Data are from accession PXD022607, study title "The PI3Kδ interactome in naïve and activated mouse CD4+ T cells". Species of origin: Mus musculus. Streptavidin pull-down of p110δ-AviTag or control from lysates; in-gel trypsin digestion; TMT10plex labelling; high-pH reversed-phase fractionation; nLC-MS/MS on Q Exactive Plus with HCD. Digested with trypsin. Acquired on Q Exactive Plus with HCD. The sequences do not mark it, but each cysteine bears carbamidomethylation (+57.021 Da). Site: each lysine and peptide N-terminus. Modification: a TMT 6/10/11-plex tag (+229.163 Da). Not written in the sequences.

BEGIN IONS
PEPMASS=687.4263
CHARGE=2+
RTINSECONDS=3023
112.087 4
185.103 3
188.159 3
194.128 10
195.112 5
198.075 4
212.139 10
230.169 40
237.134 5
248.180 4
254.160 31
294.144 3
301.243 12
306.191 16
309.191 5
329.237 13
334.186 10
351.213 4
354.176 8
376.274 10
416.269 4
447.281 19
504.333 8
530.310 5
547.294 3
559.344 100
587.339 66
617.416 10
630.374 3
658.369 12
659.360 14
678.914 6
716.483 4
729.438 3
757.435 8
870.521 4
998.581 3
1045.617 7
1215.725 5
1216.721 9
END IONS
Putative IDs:
* VSNQVLQK (very strong)
Mods: only the fixed ones | Formula: C55[13C]8H110N14[15N]2O17 | Calculated monoisotopic mass: 1372.8444 Da | Intensity explained: 31% | Cleavages seen: 7 of 7 | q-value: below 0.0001 | From protein: Dedicator of cytokinesis protein 8 (Dock8, Q8C147) | Position in protein: 1350-1357
Fragment annotation: 230.169 = whole tag, 301.243 = a1, 329.237 = b1, 376.274 = y1, 416.269 = b2, 504.333 = y2, 530.310 = b3, 617.416 = y3, 630.374 = a4, 658.369 = b4, 678.914 = prec-NH3++, 716.483 = y4, 729.438 = a5, 757.435 = b5, 870.521 = b6, 998.581 = b7, 1045.617 = y7